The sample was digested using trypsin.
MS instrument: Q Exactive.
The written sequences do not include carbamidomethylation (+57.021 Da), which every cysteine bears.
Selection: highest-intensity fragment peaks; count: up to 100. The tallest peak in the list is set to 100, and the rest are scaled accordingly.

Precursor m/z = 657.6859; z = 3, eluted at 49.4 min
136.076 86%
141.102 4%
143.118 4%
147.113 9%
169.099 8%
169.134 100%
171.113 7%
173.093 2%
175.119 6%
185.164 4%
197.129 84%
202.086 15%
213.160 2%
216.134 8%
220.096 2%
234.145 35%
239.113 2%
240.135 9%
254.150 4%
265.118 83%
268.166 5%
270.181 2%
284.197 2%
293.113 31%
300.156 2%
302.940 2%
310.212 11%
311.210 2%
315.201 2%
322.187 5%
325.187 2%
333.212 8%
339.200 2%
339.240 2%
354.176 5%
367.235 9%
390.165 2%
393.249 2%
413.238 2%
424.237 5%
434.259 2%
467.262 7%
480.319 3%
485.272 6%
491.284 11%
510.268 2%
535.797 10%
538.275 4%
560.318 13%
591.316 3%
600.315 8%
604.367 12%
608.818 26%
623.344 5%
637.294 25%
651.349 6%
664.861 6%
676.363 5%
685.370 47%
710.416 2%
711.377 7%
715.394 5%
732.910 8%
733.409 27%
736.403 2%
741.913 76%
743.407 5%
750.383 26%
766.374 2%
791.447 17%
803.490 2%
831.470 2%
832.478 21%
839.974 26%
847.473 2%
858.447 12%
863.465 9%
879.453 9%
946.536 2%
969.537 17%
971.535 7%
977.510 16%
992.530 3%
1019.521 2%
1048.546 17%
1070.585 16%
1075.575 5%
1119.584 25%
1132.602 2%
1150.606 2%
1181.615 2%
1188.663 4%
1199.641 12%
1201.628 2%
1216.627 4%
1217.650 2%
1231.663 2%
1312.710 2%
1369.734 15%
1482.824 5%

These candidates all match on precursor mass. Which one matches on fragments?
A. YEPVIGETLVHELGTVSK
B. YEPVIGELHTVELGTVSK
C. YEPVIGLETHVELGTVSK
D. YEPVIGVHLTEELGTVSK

C, which is YEPVIGLETHVELGTVSK.

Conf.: secure
Fragment annotation:
136.076 → imm Y
143.118 → internal IG-CO
147.113 → y1+
171.113 → internal IG
185.164 → internal VI-CO
213.160 → internal VI
216.134 → y2-H2O+
234.145 → y2+
239.113 → internal TH
265.118 → a2+
270.181 → internal VIG
284.197 → internal IGL
293.113 → b2+
300.156 → internal GLE
310.212 → internal PVI
315.201 → y3-H2O+
333.212 → y3+
367.235 → internal PVIG
390.165 → b3+
413.238 → internal IGLE
434.259 → y4+
480.319 → internal PVIGL
485.272 → y9++
491.284 → y5+
535.797 → y10++
560.318 → y16+++
591.316 → y11-H2O++
600.315 → y11++
604.367 → y6+
676.363 → y13-H2O++
685.370 → y13++
715.394 → y7-H2O+
732.910 → y14-H2O++
733.409 → y7+
741.913 → y14++
791.447 → y15++
832.478 → y8+
839.974 → y16++
969.537 → y9+
1070.585 → y10+
1181.615 → y11-H2O+
1312.710 → y12+
1369.734 → y13+
1482.824 → y14+
Probably co-isolated: VPAANLIGEEFR (2+), giving y1+ 175.119, b2+ 197.129, b3+ 268.166, y2+ 322.187, b4+ 339.200, y5+ 637.294, y6+ 750.383, y7+ 863.465, y8+ 977.510, y9+ 1048.546, y10+ 1119.584, y11+ 1216.627